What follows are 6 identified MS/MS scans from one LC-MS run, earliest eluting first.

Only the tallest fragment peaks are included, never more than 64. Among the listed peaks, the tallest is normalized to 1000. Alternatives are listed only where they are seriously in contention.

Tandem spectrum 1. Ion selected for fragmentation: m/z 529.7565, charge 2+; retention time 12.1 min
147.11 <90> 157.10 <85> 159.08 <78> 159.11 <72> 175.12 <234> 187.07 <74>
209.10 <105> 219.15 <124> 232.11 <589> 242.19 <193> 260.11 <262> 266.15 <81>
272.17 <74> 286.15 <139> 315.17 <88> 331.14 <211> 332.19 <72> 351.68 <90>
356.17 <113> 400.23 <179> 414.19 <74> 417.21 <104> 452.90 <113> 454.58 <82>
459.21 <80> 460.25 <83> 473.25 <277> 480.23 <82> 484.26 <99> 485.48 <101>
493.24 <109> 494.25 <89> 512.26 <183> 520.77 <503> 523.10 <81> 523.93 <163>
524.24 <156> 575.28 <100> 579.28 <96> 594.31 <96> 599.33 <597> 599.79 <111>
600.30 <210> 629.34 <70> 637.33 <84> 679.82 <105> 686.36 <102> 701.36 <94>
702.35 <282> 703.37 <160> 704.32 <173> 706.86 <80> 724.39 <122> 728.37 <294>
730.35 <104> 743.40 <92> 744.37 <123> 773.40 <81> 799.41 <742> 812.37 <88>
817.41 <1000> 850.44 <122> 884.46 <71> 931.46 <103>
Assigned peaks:
175.12 → y1
400.23 → y4
599.33 → y7
728.37 → y8
799.41 → y9
260.11 → b2
331.14 → b3
286.15 → y3-NH3
356.17 → y8-NH3²⁺
232.11 → a2
Assignment: C[Carbamidomethyl]VAEAGAPAGR
Confidence: confident
PTMs: carbamidomethylation on C1 | Bond coverage: 5 of 10 | Measured neutral mass: 1057.498 Da

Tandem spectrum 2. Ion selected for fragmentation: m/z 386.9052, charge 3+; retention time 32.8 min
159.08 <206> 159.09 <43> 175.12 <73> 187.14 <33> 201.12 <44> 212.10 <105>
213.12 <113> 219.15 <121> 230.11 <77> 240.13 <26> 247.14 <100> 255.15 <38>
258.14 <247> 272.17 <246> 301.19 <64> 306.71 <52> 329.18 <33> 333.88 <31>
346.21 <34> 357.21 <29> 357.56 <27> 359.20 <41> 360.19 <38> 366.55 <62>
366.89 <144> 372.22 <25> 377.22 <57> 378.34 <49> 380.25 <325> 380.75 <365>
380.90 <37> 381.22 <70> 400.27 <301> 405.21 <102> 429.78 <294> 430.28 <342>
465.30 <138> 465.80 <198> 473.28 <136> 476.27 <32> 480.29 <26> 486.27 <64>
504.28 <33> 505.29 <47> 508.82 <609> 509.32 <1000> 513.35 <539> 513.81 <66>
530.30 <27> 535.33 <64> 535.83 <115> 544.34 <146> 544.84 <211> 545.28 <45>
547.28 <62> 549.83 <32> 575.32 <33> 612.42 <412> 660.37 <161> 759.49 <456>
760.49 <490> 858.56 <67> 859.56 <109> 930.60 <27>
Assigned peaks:
175.12 → y1
272.17 → y2
400.27 → y3
513.35 → y4
612.42 → y5
306.71 → y5²⁺
759.49 → y6
380.25 → y6²⁺
858.56 → y7
429.78 → y7²⁺
465.30 → y8²⁺
508.82 → y9²⁺
544.34 → y10²⁺
230.11 → b3
547.28 → b6
255.15 → y2-NH3
535.33 → y10-H2O²⁺
212.10 → b3-H2O
380.90 → p-H2O³⁺
159.08 → internal AS
219.15 → internal VF-CO
240.13 → internal SAV-H2O
247.14 → internal VF
258.14 → internal SAV
329.18 → internal ASAV
346.21 → internal VFV
405.21 → internal SAVF
Assignment: AASAVFVLKPR
Confidence: confident
PTMs: none | Bond coverage: 10 of 10 | Measured neutral mass: 1157.694 Da

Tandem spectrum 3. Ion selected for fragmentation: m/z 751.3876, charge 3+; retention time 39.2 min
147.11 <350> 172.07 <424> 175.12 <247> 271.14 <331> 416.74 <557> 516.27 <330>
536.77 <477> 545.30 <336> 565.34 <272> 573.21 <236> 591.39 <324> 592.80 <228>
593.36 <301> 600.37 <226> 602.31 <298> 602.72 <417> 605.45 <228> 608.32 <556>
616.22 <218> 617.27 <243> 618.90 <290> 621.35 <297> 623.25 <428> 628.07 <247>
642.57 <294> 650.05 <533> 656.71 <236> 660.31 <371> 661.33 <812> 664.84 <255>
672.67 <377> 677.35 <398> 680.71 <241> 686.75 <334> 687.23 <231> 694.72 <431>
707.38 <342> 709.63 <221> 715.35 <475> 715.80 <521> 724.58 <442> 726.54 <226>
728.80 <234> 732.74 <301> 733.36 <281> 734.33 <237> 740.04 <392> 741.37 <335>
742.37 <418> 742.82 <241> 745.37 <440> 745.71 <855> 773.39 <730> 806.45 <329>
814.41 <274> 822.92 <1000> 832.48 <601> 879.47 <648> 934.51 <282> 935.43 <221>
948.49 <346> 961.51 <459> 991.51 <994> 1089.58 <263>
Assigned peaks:
175.12 → y1
832.48 → y7
416.74 → y7²⁺
961.51 → y8
1089.58 → y9
773.39 → y13²⁺
822.92 → y14²⁺
879.47 → y15²⁺
991.51 → y17²⁺
172.07 → b2
271.14 → b3
608.32 → b6
707.38 → b7
806.45 → b8
934.51 → b9
536.77 → y9-NH3²⁺
814.41 → y14-NH3²⁺
516.27 → b10-NH3²⁺
745.71 → p-NH3³⁺
Assignment: NGVSHLVVQNDQEGMKEVLR
Confidence: confident
PTMs: none | Bond coverage: 11 of 19 | Measured neutral mass: 2251.141 Da

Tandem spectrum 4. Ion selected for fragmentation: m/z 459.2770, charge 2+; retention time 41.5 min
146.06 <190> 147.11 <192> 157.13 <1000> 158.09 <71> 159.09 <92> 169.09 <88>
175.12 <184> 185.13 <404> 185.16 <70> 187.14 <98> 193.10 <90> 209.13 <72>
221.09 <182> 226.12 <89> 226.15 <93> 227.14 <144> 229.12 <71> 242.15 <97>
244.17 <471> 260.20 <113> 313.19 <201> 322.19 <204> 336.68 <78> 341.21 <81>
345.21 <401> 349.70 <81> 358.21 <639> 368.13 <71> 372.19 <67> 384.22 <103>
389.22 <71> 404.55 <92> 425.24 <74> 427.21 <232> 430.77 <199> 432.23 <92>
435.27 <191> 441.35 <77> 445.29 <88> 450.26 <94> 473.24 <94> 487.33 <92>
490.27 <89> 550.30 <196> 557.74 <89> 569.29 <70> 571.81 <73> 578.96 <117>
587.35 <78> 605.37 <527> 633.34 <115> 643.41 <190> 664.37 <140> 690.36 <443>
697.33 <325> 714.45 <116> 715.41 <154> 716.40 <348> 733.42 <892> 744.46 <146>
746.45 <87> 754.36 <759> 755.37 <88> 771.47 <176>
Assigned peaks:
147.11 → y1
244.17 → y2
345.21 → y3
605.37 → y5
733.42 → y6
185.13 → b2
313.19 → b3
226.15 → y2-H2O
227.14 → y2-NH3
587.35 → y5-H2O
715.41 → y6-H2O
716.40 → y6-NH3
358.21 → y6-H2O²⁺
157.13 → a2
242.15 → internal LQ
389.22 → internal LQF
490.27 → internal QFLT
Assignment: ALQFLTPK
Confidence: confident
PTMs: none | Bond coverage: 5 of 7 | Measured neutral mass: 916.539 Da

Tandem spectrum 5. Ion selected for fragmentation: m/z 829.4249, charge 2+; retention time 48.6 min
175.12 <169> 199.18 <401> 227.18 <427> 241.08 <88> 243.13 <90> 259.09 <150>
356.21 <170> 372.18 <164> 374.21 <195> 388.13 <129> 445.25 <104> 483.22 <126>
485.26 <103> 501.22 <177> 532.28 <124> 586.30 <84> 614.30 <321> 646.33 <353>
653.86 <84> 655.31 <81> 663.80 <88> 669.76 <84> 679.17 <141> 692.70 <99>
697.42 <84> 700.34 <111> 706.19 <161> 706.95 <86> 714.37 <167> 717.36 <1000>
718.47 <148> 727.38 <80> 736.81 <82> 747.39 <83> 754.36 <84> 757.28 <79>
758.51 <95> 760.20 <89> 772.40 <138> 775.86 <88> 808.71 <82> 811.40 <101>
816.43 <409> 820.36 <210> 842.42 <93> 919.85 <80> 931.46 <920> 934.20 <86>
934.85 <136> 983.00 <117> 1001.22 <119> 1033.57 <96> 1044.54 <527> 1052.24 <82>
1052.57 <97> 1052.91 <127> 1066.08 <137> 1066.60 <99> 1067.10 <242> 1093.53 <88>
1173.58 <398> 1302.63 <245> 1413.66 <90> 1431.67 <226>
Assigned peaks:
175.12 → y1
374.21 → y3
445.25 → y4
532.28 → y5
646.33 → y6
717.36 → y7
816.43 → y8
931.46 → y9
1044.54 → y10
1173.58 → y11
1302.63 → y12
1431.67 → y13
227.18 → b2
356.21 → b3
485.26 → b4
614.30 → b5
727.38 → b6
842.42 → b7
700.34 → y7-NH3
1413.66 → y13-H2O
199.18 → a2
241.08 → internal EE-H2O
243.13 → internal LE
259.09 → internal EE
388.13 → internal EEE
Assignment: LLEEELDVANSAQAR
Confidence: confident
PTMs: none | Bond coverage: 12 of 14 | Measured neutral mass: 1656.835 Da

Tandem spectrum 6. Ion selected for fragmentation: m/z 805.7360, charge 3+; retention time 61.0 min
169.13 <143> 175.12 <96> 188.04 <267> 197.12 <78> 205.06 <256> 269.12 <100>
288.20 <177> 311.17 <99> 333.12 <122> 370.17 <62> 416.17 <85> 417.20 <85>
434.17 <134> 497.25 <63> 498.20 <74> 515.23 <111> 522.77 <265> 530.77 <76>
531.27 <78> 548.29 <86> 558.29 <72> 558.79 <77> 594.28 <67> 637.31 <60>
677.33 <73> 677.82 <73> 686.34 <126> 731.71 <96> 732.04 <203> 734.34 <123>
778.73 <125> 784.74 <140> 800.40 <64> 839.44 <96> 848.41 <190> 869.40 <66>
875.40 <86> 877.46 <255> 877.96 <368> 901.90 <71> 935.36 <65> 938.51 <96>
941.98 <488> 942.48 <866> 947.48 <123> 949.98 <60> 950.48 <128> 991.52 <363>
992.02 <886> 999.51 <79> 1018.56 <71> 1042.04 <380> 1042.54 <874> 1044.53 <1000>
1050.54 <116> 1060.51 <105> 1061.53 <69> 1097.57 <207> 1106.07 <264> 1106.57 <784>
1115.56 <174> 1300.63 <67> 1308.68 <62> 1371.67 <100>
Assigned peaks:
175.12 → y1
548.29 → y4
848.41 → y6
947.48 → y7
1044.53 → y8
522.77 → y8²⁺
1115.56 → y9
558.29 → y9²⁺
877.46 → y16²⁺
941.98 → y17²⁺
991.52 → y18²⁺
1042.04 → y19²⁺
1106.07 → y20²⁺
205.06 → b2
333.12 → b3
434.17 → b4
875.40 → b8
594.28 → b12²⁺
1300.63 → b13
1371.67 → b14
686.34 → b14²⁺
269.12 → b3-CH4SO
515.23 → b5-H2O
677.33 → b14-H2O²⁺
311.17 → internal PVN
497.25 → internal PVNW
558.79 → y9²⁺+i
877.96 → y16²⁺+i
942.48 → y17²⁺+i
1042.54 → y19²⁺+i
Assignment: GM[Oxidation]QTVEGRPGASLAPVNWMEIR
Confidence: confident
PTMs: oxidation on M2 | Bond coverage: 13 of 21 | Measured neutral mass: 2414.186 Da

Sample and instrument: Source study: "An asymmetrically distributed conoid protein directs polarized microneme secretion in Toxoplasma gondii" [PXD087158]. The sample was obtained from Toxoplasma gondii ME49. The protease used was trypsin.